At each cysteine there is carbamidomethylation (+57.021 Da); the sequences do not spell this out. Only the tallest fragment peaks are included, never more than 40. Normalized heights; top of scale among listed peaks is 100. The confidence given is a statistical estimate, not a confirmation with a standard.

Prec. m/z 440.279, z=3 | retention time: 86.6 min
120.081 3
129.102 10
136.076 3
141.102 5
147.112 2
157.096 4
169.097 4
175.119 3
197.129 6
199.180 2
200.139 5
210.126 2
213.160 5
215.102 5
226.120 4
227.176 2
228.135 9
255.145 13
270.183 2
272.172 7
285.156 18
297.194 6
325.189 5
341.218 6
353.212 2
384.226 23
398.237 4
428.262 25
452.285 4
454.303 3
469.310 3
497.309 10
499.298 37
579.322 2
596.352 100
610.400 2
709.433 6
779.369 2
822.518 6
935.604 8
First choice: GVQVIIIPAGVPR [99%]
Modifications: none
Elemental formula: C61H107N17O15
Calculated mass: 1317.8133 Da
Share of listed intensity explained: 90%
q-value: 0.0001
Protein match: Malate dehydrogenase (g.17591, A0A1B6F1E5)
Position in protein: 96-108
Neutral mass: 1317.815 Da
Residues whose order the peaks leave open: G1-V2, G10-V11
Interpreted peaks: 129.10 (a2), 141.10 (int. PA-CO), 157.10 (b2), 169.10 (int. PA), 175.12 (y1), 197.13 (int. VP), 199.18 (int. II-CO), 200.14 (int. VQ-CO), 213.16 (int. VI), 226.12 (int. PAG), 227.18 (int. II), 228.14 (int. VQ), 255.15 (y2-NH3), 272.17 (y2), 285.16 (b3), 325.19 (int. PAGV), 341.22 (int. QVI), 384.23 (b4), 428.26 (y4), 454.30 (int. QVII), 469.31 (a5), 497.31 (b5), 499.30 (y5), 579.32 (y6-NH3), 596.35 (y6), 709.43 (y7), 822.52 (y8), 935.60 (y9)

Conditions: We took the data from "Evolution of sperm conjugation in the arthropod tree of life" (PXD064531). The digesting enzyme was trypsin. Acquired on Orbitrap Fusion Lumos.